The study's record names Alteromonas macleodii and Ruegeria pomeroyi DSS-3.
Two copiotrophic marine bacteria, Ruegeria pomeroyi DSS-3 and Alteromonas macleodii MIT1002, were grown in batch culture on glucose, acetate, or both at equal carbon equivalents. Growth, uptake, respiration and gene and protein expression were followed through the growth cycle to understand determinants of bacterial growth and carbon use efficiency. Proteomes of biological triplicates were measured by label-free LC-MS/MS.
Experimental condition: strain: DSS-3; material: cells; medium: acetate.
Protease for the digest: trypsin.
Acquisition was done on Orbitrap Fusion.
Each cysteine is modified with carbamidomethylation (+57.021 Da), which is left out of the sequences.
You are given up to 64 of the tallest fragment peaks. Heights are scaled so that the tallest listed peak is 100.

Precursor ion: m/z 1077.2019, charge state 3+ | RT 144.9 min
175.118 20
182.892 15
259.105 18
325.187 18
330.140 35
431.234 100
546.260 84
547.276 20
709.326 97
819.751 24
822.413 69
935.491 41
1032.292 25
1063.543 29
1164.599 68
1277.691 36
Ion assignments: y1 = 175.118; y5 = 431.234; y6 = 546.260; y7 = 709.326; y8 = 822.413; y9 = 935.491; y10 = 1063.543; y11 = 1164.599; y12 = 1277.691; b3 = 259.105; b4 = 330.140
Suggested sequence: SGNAIASTTATPDTFFAGLELTQLLYDGGAAR - 90%
Modifications: none; Chemical formula: C142H221N37O49; Mass error: -3.1 ppm; Cleavages seen: 11 of 31; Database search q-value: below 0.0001; Protein: Type I secretion outer membrane protein, TolC family (SPO1240, Q5LU19); Organism: Ruegeria pomeroyi; Measured neutral mass: 3228.584 Da; Order taken from the database: S1-N3, I5-E20, G28-A31